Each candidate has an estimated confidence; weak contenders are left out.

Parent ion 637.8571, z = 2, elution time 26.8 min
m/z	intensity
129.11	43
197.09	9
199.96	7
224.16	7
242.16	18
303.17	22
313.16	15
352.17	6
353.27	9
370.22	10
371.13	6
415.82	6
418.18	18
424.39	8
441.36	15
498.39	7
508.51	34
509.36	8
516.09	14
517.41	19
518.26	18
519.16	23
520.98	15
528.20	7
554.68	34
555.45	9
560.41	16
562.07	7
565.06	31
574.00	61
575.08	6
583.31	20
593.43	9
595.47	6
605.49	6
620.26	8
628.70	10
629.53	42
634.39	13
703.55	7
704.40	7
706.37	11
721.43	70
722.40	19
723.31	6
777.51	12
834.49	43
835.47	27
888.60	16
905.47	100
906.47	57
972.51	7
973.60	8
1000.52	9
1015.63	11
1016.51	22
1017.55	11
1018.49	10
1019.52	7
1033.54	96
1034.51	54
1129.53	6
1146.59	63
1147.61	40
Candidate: KLQALSSEDRK (99%)
Intensity explained: 67%; Residues whose order the peaks leave open: S7-E8, R10-K11
Assignments: {"y_2+": 303.17, "y_3+": 418.18, "y_5+": 634.39, "y_6+": 721.43, "y_7+": 834.49, "y_8+": 905.47, "y_9+": 1033.54, "y_9++": 517.41, "y_10+": 1146.59, "y_10++": 574.00, "b_2+": 242.16, "b_3+": 370.22, "b_4+": 441.36, "b_9+": 972.51, "y_1-H2O+": 129.11, "y_6-NH3+": 704.40, "y_9-NH3+": 1016.51, "y_10-NH3+": 1129.53, "b_2-H2O+": 224.16, "b_3-NH3+": 353.27, "b_4-NH3+": 424.39, "b_10++ or y_10-H2O++": 565.06, "precursor-H2O++": 628.70, "y_6+ iso1": 722.40, "y_7+ iso1": 835.47, "y_8+ iso1": 906.47, "y_9-NH3+ iso1": 1017.55, "y_9+ iso1": 1034.51, "y_10+ iso1": 1147.61}

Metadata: The biological source of the sample is Arabidopsis thaliana. Digestion protease: trypsin. What were the spectra measured on? Orbitrap Fusion. Low-resolution MS/MS; allow 0.5 m/z on fragment masses.